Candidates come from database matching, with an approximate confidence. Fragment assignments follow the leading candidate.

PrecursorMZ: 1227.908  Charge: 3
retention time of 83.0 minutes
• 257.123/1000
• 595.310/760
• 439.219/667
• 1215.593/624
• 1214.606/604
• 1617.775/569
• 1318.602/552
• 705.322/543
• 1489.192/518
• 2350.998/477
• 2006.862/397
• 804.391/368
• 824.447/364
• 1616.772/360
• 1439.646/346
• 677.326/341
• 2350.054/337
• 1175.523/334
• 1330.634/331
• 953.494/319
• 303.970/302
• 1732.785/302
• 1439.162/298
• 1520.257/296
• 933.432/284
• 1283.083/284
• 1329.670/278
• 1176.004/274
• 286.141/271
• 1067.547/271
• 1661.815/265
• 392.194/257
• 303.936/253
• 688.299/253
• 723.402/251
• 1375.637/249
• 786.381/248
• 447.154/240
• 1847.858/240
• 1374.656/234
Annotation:
439.219  y3 +YEK
595.310  y5 +GV
723.402  y6 +K
824.447  y7 +T
953.494  y8 +E
1215.593  y10 +FN[Deamidated]
1330.634  y11 +D
1617.775  y14 +SSL
1732.785  y15 +D
2006.862  y17 +C[Carbamidomethyl]N
2350.998  y20 +C[Carbamidomethyl]AL
1176.004  y20^2
1283.083  y22^2 +TI
1318.602  y23^2 +A
1439.646  y25^2 +EL
1489.192  y26^2 +V
257.123  b3 +AGQ
705.322  b7
804.391  b8 +V
933.432  b9 +E
688.299  b7-17
786.381  b8-18
677.326  a7
286.141  int(DGL)
Best match: AGQYDGLVELATIC[Carbamidomethyl]ALC[Carbamidomethyl]NDSSLDFN[Deamidated]ETKGVYEK (0.55) / AGQYDGLVELATIC[Carbamidomethyl]ALC[Carbamidomethyl]N[Deamidated]DSSLDFNETKGVYEK (0.15)
Positional isomers that this scan does not fully resolve.
Precursor neutral mass: 3680.702 Da

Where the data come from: Sample: Mus musculus. The protease here was trypsin. Fragmentation was carried out by HCD, with Q Exactive HF as the instrument.